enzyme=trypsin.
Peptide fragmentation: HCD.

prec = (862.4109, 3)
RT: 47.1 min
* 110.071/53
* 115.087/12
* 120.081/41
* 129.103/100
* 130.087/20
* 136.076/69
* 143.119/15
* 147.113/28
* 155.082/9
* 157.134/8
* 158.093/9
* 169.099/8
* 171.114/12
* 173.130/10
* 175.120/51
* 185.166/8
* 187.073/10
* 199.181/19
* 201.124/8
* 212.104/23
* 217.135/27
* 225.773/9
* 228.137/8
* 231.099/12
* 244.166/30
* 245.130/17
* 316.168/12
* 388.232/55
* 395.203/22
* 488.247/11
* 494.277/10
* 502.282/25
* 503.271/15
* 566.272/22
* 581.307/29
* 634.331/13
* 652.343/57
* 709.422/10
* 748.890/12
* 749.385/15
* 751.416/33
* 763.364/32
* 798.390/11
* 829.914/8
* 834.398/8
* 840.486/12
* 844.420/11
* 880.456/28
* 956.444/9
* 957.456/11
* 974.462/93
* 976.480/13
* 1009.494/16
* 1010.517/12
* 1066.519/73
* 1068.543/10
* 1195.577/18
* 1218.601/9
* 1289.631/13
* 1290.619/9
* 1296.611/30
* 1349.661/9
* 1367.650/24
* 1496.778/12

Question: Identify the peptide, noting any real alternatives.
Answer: KLNYDEPNPFATEGEEVASVGYR
Estimated probability: 0.99
Alternative assignments: none close

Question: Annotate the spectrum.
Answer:
mz,ion
120.08,F immonium
136.08,Y immonium
143.12,internal-VA-CO
158.09,y1-NH3
171.11,internal-VA
175.12,y1
187.07,internal-EG
212.10,internal-PN
217.14,internal-PF-CO
228.14,internal-LN
231.10,internal-TE
245.13,internal-PF
316.17,internal-PFA
395.20,y3
494.28,y4
581.31,y5
634.33,b5
652.34,y6
751.42,y7
763.36,b6
880.46,y8
956.44,b8-H2O
974.46,b8
1009.49,y9
1066.52,y10
1195.58,y11
1218.60,b10
1289.63,b11
1296.61,y12
1367.65,y13

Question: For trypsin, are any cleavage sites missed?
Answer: 1 left uncut: after K1.